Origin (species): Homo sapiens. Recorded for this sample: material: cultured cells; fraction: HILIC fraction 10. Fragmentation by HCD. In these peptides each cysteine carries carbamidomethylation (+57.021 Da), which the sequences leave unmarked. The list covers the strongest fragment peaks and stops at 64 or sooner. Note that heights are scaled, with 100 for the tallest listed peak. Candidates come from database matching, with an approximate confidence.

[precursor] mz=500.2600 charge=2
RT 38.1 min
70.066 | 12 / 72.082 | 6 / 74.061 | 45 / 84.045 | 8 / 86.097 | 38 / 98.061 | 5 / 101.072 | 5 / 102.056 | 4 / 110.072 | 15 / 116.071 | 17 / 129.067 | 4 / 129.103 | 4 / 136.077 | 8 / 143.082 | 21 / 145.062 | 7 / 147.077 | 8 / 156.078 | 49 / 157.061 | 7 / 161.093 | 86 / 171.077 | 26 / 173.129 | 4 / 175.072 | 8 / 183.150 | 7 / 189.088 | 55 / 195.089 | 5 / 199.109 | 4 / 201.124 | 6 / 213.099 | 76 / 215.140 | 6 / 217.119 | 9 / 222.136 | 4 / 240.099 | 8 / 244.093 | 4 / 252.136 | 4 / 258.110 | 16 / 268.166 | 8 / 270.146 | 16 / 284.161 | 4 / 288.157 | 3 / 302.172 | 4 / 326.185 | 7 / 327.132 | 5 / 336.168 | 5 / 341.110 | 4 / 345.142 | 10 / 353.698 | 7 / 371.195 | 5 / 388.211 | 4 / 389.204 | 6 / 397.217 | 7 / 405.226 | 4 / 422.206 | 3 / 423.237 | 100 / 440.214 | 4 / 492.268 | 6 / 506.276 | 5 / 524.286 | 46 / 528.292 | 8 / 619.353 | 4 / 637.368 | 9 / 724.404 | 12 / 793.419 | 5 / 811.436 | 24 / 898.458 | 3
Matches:
  TSSSLTPIGH | secure, 99%
Mods: none | Formula: C42H70N12O16 | Calculated mass: 998.5033 Da | Cleavages seen: 8 of 9 | Source protein: Pumilio homolog 1 (PUM1, Q14671) | Residues: 720-729 | Observed mass: 998.505 Da
Assigned peaks:
70.066 | 12 Imm-P / 72.082 | 6 ? / 74.061 | 45 a1 / 84.045 | 8 ? / 86.097 | 38 Imm-L/I / 98.061 | 5 ? / 101.072 | 5 ? / 102.056 | 4 ? / 110.072 | 15 Imm-H / 116.071 | 17 ? / 129.067 | 4 ? / 129.103 | 4 ? / 136.077 | 8 ? / 143.082 | 21 ? / 145.062 | 7 ? / 147.077 | 8 int. SS-CO / 156.078 | 49 y1 / 157.061 | 7 int. SS-H2O / 161.093 | 86 a2 / 171.077 | 26 b2-H2O / 173.129 | 4 int. SL-CO / 175.072 | 8 int. SS / 183.150 | 7 ? / 189.088 | 55 b2 / 195.089 | 5 y2-H2O / 199.109 | 4 int. TP / 201.124 | 6 int. SL / 213.099 | 76 y2 / 215.140 | 6 int. LT / 217.119 | 9 ? / 222.136 | 4 ? / 240.099 | 8 ? / 244.093 | 4 ? / 252.136 | 4 ? / 258.110 | 16 b3-H2O / 268.166 | 8 int. PIG / 270.146 | 16 int. SSL-H2O / 284.161 | 4 int. SLT-H2O / 288.157 | 3 int. SSL / 302.172 | 4 int. SLT / 326.185 | 7 y3 / 327.132 | 5 ? / 336.168 | 5 ? / 341.110 | 4 ? / 345.142 | 10 b4-H2O / 353.698 | 7 y7-H2O++ / 371.195 | 5 ? / 388.211 | 4 ? / 389.204 | 6 int. SSLT / 397.217 | 7 y8-H2O++ / 405.226 | 4 y4-H2O / 422.206 | 3 ? / 423.237 | 100 y4 / 440.214 | 4 ? / 492.268 | 6 ? / 506.276 | 5 y5-H2O / 524.286 | 46 y5 / 528.292 | 8 ? / 619.353 | 4 ? / 637.368 | 9 y6 / 724.404 | 12 y7 / 793.419 | 5 y8-H2O / 811.436 | 24 y8 / 898.458 | 3 ?